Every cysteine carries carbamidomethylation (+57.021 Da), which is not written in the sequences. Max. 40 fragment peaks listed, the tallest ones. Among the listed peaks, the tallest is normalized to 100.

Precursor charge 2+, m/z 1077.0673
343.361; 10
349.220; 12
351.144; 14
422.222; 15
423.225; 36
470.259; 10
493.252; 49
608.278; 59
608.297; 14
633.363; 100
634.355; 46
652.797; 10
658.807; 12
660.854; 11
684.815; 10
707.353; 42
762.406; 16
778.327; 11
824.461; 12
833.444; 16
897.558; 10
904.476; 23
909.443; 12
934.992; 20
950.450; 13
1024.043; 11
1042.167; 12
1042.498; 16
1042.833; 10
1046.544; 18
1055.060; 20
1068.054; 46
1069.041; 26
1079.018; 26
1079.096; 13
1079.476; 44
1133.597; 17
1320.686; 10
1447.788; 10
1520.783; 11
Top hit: IGGAH[Oxidation]ADVATLLNAAEPLFEK
Assignment confidence: 0.35
Observed mass: 2152.120 Da
Marked peaks:
423.225,y3+
633.363,y5+
762.406,y6+
833.444,y7+
904.476,y8+
909.443,b10+
1320.686,b14+
660.854,b14++
1520.783,b16+
1068.054,p-H2O++

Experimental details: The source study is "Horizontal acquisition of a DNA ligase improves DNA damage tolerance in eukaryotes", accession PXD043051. Organism: Adineta vaga. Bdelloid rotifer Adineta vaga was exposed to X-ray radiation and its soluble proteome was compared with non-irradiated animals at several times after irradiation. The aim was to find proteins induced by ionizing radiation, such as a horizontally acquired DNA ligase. Sample details: material: whole animal soluble protein extract. Digest: trypsin. MS used: timsTOF Pro.